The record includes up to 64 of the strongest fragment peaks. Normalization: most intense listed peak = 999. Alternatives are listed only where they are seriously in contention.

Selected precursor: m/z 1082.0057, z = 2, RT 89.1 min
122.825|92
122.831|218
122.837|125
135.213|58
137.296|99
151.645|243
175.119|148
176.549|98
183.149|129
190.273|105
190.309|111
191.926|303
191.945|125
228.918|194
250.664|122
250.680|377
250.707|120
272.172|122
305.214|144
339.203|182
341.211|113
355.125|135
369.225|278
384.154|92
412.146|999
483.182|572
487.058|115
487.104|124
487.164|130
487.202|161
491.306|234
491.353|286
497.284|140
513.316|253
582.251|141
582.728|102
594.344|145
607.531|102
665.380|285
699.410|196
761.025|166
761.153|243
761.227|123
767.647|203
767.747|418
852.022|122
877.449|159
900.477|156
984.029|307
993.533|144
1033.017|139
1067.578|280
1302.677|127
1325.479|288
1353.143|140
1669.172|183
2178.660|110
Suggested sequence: (tmtpro)-TSTAPS(ph)S(ph)PGVDSVPLQR
P(correct): 90%
Precursor error: -0.6 ppm
Matched intensity: 14%
Cleavages seen: 6 of 16
Protein: Catenin delta-2 (Ctnnd2, O35927)
Location: 452-468
Protein's organism: Mus musculus
What each peak is:
- 175.119: y_1
- 305.214: whole tag
- 513.316: y_4
- 594.344: b_3
- 665.380: b_4
- 699.410: y_6
- 1033.017: precursor-H3PO4(2+)
- 1067.578: y_10

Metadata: The sample was prepared from Mus musculus. Conditions of this sample: material: whole brain; time: postnatal day 21; extract: phosphopeptide immunoaffinity enrichment. Digestion enzyme: trypsin. These are HCD spectra acquired on Orbitrap Fusion.